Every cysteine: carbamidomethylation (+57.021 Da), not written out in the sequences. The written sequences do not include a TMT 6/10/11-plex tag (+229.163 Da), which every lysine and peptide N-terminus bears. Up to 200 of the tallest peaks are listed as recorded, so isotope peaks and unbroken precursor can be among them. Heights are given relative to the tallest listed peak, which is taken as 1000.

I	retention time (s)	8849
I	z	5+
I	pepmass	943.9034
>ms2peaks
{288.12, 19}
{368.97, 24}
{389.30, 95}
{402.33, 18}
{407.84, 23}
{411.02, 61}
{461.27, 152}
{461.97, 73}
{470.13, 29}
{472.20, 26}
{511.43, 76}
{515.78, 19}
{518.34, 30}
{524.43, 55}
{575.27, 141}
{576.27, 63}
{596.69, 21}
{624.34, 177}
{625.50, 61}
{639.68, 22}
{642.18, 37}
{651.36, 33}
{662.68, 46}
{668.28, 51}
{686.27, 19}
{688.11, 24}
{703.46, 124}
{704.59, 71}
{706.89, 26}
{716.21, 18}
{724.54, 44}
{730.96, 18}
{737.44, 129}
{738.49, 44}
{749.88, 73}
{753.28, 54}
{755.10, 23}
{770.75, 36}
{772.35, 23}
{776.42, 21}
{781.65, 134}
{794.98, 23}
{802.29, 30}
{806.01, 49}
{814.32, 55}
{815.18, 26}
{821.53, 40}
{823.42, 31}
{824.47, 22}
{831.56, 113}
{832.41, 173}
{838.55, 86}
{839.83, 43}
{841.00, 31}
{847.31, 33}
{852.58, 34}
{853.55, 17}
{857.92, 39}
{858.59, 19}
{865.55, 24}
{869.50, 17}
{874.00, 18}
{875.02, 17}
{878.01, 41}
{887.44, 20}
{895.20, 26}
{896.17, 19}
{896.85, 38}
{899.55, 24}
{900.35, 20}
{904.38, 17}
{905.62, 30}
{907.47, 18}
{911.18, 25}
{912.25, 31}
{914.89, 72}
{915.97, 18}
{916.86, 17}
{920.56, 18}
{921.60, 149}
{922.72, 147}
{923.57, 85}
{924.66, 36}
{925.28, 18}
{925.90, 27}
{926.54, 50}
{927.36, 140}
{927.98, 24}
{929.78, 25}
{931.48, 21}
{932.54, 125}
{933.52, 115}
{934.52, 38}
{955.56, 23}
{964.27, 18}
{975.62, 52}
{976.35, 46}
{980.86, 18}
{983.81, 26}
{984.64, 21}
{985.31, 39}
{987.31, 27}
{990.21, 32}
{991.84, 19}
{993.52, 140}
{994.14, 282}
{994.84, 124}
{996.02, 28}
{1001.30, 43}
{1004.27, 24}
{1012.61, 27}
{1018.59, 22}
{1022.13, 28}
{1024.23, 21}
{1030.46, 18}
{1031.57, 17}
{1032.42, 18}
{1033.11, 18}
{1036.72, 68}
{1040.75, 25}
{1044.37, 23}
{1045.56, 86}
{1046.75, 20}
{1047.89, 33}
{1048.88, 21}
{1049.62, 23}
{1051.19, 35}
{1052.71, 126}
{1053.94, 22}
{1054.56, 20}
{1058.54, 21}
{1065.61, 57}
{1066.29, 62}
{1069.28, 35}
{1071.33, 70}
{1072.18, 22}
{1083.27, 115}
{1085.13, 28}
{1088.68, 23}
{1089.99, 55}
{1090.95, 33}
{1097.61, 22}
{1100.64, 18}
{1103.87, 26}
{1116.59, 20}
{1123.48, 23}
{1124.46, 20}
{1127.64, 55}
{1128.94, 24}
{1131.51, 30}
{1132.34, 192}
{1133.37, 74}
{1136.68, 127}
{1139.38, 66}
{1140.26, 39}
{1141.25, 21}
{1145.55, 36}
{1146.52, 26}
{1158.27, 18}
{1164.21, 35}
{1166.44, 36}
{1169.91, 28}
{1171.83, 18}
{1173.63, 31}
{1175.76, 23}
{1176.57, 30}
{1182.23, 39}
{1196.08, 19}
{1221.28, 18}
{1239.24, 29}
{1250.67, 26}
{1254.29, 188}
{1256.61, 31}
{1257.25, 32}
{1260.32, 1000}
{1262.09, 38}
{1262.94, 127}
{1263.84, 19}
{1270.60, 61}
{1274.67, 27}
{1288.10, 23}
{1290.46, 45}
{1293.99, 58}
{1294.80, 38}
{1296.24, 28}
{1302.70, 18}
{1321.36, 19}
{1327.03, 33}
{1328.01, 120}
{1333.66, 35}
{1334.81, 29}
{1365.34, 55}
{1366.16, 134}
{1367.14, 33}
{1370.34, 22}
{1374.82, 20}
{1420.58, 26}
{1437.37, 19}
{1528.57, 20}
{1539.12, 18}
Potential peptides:
1. APILITTPM(+15.99)VQSMKPGSVIVDLASETGGNCQLTQQGETIR (prob. 60%)
2. APILITTPMVQSM(+15.99)KPGSVIVDLASETGGNCQLTQQGETIR (prob. 35%)
These differ only in where the modification sits.
Taxon: Paratrimastix pyriformis
Fragment annotation (best match):
- 389.30: y3+
- 511.43: b3+
- 518.34: y4+
- 575.27: y5+
- 576.27: y5+ M+1
- 624.34: b4+
- 625.50: b4+ M+1
- 703.46: y6+
- 704.59: y6+ M+1
- 737.44: b5+
- 738.49: b5+ M+1
- 781.65: y14++
- 831.56: y7+
- 838.55: b6+
- 921.60: b7-H2O+
- 932.54: y8+
- 993.52: b14++
- 1036.72: b8+
- 1045.56: y9+
- 1046.75: y9+ M+1
- 1173.63: y10+
- 1333.66: y11+
- 1334.81: y11+ M+1
- 1366.16: y26++

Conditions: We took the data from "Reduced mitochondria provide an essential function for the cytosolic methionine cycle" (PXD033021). Sampled organism(s): Paratrimastix pyriformis. Sample details: material: cells; tmt channels: differential centrifugation subcellular fractions (LOPIT). The proteins underwent trypsin digestion. Run on Orbitrap Fusion, fragmented with CID. The fragment scans are low resolution (about ±0.5 m/z).